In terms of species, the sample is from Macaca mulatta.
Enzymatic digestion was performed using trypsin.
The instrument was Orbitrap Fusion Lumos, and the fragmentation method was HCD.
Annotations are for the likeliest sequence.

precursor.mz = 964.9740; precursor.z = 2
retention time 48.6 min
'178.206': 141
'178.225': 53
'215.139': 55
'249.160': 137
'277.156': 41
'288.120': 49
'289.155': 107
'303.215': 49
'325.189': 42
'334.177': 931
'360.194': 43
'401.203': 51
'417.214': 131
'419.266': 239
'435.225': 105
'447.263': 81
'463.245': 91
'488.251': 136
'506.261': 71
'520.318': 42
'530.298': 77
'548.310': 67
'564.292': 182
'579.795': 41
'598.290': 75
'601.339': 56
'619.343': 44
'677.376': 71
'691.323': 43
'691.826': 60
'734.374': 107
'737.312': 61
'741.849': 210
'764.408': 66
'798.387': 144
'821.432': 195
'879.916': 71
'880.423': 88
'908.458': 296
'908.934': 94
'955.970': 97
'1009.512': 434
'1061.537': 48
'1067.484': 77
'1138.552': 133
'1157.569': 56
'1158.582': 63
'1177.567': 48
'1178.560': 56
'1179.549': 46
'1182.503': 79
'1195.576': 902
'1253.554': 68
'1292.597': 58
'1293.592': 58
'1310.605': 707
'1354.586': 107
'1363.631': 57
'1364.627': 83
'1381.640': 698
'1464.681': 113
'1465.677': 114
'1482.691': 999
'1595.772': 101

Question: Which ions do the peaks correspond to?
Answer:
ion	m/z
y2 +RK	303.215
y3 +C[+57.0215]	463.245
y4 +T	564.292
y5 +I	677.376
y6 +S	764.408
y7 +G	821.432
y8 +S	908.458
y9 +T	1009.512
y10 +E	1138.552
y11 +G	1195.576
y11^2	598.290
y12 +D	1310.605
y13 +A	1381.640
y13^2	691.323
y14 +T	1482.691
y14^2	741.849
y15 +I	1595.772
y15^2	798.387
y16^2 +Y	879.916
b3 +LGY	334.177
b4 +I	447.263
b5 +T	548.310
b6 +A	619.343
b7 +D	734.374
y11-H2O	1177.567
y11-NH3	1178.560
y12-H2O	1292.597
y13-H2O	1363.631
y13-NH3	1364.627
y14-H2O	1464.681
b5-H2O	530.298
b6-H2O	601.339
a4	419.266
prec-H2O^2	955.970
internal IT	215.139
internal YI-CO	249.160
internal YI	277.156
internal TAD	288.120
internal ITAD	401.203
internal GYIT	435.225
y13^2 M+1	691.826
y16^2 M+1	880.423
y12-H2O M+1	1293.592
y14-H2O M+1	1465.677

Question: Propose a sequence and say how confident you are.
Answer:
1. LGYITADGETSGSITC[+57.0215]RK [0.99]

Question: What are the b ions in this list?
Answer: b3, b4, b5, b6 and b7.

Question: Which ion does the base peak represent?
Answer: For m/z 1482.691, the assignment is y14: the last 14 residues (TADGETSGSITCRK), charge 1+.

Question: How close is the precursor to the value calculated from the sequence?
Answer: Expected m/z 964.9727; deviation +1.3 ppm.

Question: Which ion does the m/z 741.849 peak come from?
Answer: mz=741.849; ion=y14^2; description=the last 14 residues (TADGETSGSITCRK), charge 2+